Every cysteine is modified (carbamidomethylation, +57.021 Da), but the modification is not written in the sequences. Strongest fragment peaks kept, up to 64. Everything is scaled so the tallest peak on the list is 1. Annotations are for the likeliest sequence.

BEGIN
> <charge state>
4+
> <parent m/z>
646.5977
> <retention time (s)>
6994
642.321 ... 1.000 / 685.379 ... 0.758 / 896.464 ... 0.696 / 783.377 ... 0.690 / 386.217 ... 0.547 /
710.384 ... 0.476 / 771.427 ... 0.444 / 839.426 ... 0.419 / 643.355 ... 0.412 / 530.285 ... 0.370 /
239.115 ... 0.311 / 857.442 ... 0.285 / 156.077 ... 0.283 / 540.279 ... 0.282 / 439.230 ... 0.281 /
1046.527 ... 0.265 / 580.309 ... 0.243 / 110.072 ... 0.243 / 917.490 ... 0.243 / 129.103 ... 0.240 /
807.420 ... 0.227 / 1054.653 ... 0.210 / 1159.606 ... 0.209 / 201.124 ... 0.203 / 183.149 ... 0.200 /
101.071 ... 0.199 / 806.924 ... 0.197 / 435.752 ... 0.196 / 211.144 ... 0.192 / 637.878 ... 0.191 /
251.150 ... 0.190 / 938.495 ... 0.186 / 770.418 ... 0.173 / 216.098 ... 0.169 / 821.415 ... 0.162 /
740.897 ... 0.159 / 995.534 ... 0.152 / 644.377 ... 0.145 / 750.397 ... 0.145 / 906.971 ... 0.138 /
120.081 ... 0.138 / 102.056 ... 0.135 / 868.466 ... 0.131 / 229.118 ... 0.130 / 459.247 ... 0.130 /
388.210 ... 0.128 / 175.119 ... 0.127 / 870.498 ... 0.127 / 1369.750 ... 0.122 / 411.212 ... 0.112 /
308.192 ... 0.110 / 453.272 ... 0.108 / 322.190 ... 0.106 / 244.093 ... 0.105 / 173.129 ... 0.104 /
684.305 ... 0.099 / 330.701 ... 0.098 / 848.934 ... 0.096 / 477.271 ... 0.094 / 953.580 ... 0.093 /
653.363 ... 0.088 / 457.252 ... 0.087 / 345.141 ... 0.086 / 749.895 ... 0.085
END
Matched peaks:
imm(Q) 101.071
imm(E) 102.056
imm(H) 110.072
imm(F) 120.081
int(VT-CO) 173.129
y1 175.119
int(PI-CO) 183.149
int(VT) 201.124
int(PI) 211.144
int(TN) 216.098
int(NE) 244.093
b2 251.150
b6(2+) 322.190
int(TNE) 345.141
b7(2+) 386.217
b3 388.210
b8(2+) 435.752
int(EPIL) 453.272
y12(3+) 457.252
b4 459.247
b9-H2O(2+) 477.271
b5 530.285
y10(2+) 580.309
y6 642.321
y12(2+) 685.379
y13-H2O(2+) 740.897
y13(2+) 749.895
y13(2+) iso1 750.397
y7 770.418
b7 771.427
y14(2+) 806.924
y14(2+) iso1 807.420
y15-NH3(2+) 848.934
y15(2+) 857.442
b8 870.498
y16(2+) 906.971
y8 917.490
y9 1046.527
y10 1159.606
y12 1369.750
Shortlist: {"LHHAAIQVTNEPILEFKPGSPER": "99%"}
Molecular formula: C116H183N33O34
Theoretical neutral mass: 2582.3605 Da
Intensity explained: 59%
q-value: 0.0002
Protein: Multifunctional fusion protein (ALDH4A1, A0A1D5PXI1)
Residues: 13-35
Organism: Gallus gallus
Termini: one end was not made by the enzyme
Residues the ladder does not order: L1-H2, P12-I13, P18-E22

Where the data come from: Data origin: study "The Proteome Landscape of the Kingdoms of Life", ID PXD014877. Sample conditions: organism: Gallus gallus; fraction: high-pH fraction 7. Proteolysis was carried out with trypsin. Acquisition: HCD on Q Exactive.